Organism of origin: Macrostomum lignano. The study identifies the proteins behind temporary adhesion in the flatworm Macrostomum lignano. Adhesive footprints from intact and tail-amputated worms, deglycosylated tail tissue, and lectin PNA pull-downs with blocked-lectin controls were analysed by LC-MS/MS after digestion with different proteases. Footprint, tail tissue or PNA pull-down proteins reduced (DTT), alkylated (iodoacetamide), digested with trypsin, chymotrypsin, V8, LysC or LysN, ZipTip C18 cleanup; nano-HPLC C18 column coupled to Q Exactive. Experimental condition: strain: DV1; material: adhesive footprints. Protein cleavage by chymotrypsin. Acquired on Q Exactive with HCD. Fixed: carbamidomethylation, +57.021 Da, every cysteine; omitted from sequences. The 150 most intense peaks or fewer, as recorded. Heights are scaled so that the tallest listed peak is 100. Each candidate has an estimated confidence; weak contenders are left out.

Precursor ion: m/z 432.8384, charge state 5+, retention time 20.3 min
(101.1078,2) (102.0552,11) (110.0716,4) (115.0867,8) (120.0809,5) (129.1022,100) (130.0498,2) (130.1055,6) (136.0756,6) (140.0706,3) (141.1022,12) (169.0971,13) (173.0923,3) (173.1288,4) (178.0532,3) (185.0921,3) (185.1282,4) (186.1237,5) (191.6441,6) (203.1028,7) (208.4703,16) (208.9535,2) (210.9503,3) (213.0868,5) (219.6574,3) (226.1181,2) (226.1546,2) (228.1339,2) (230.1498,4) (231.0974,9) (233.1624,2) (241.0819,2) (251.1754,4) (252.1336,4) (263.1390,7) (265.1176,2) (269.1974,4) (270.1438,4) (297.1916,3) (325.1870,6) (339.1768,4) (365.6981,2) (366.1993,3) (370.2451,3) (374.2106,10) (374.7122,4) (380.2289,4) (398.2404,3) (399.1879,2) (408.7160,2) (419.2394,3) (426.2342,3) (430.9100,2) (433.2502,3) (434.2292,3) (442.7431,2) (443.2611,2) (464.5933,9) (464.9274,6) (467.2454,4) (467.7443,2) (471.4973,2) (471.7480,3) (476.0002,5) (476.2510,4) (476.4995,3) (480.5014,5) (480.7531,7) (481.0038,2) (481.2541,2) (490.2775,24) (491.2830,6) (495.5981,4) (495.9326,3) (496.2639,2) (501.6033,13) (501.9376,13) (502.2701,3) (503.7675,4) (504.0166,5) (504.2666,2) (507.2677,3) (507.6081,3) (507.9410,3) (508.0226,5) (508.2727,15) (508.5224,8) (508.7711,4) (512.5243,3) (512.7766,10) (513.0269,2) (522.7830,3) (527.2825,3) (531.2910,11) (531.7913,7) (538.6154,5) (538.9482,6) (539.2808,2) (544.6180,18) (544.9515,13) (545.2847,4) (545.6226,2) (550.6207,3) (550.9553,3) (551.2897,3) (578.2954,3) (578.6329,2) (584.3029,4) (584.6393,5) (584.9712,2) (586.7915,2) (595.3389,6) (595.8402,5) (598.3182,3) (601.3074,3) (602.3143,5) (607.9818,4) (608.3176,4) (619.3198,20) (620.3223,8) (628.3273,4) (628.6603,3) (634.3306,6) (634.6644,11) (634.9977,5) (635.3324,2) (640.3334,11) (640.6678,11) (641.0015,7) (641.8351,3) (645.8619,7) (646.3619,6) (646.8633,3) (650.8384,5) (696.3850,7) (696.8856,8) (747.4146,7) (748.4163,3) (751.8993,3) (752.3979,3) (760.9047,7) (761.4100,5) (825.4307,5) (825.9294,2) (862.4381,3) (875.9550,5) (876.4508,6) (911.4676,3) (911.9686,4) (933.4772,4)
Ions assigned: 263.14 y2 | 419.24 y3 | 490.28 y4 | 619.32 y5 | 747.41 y6 | 374.21 y6^2 | 862.44 y7 | 933.48 y8 | 467.25 y8^2 | 531.29 y9^2 | 595.34 y10^2 | 645.86 y11^2 | 430.91 y11^3 | 696.39 y12^2 | 464.59 y12^3 | 760.90 y13^2 | 825.43 y14^2 | 550.62 y14^3 | 875.96 y15^2 | 584.30 y15^3 | 911.47 y16^2 | 607.98 y16^3 | 640.33 y17^3 | 601.31 y5-H2O | 365.70 y6-NH3^2 | 751.90 y13-H2O^2 | 752.40 y13-NH3^2 | 252.13 PAT-H2O internal | 270.14 PAT internal | 297.19 KPA internal | 398.24 KPAT internal | 399.19 PATE internal | 443.26 KKAD internal | 101.11 Imm-K | 102.06 Imm-E | 120.08 Imm-F | 374.71 y6^2 isotope | 464.93 y12^3 isotope | 467.74 y8^2 isotope | 491.28 y4 isotope | 531.79 y9^2 isotope | 550.96 y14^3 isotope | 551.29 y14^3 2nd isotope | 584.64 y15^3 isotope | 584.97 y15^3 2nd isotope | 595.84 y10^2 isotope | 608.32 y16^3 isotope | 620.32 y5 isotope | 640.67 y17^3 isotope | 641.00 y17^3 2nd isotope | 646.36 y11^2 isotope | 646.86 y11^2 2nd isotope | 696.89 y12^2 isotope | 748.42 y6 isotope | 761.41 y13^2 isotope | 825.93 y14^2 isotope | 876.45 y15^2 isotope | 911.97 y16^2 isotope
Potential peptides:
1. IKPATEETTKKADKEARPF - confident, 99%
Modifications: none
Formula: C95H158N26O31
Explained intensity: 38%
Protein match: Ig-like domain-containing protein (A0A1I8I158)
Organism: Macrostomum lignano
Neutral mass: 2159.156 Da